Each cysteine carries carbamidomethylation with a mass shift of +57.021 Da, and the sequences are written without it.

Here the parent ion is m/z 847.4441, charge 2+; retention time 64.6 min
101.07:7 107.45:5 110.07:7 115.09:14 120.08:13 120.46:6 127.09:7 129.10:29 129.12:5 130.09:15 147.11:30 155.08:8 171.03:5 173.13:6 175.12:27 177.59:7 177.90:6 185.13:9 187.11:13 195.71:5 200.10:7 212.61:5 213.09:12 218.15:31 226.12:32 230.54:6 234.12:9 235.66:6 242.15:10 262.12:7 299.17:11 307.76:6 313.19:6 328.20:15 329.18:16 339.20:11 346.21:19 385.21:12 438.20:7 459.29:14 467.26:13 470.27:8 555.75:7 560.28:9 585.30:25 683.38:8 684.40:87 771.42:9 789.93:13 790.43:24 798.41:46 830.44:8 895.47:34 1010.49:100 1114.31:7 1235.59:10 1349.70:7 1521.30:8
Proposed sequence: DVRVDNVPDPQLQAK [high]
Mass error: -3.5 ppm | Backbone bonds with an ion: 10 of 14 | Residues whose order the peaks leave open: V2-V4, N6-V7, P10-Q11
Peaks accounted for:
* 1010.49 = b_9
* 684.40 = y_6
* 798.41 = b_7
* 895.47 = b_8
* 226.12 = internal PQ
* 218.15 = y_2
* 147.11 = y_1
* 129.10 = y_1-H2O
* 585.30 = b_5
* 790.43 = y_14++ isotope
* 346.21 = y_3
* 329.18 = y_3-NH3
* 328.20 = y_3-H2O
* 130.09 = y_1-NH3
* 459.29 = y_4
* 467.26 = internal PQLQ
* 789.93 = y_14++
* 187.11 = a_2
* 213.09 = internal PD
* 339.20 = internal PQL
* 1235.59 = b_11
* 242.15 = internal QL
* 470.27 = b_4
* 200.10 = internal QA
* 101.07 = Imm-Q
* 438.20 = internal PDPQ
* 313.19 = internal LQA

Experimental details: The digestion used trypsin. Peptides were fragmented with HCD and the spectra were recorded on Q Exactive.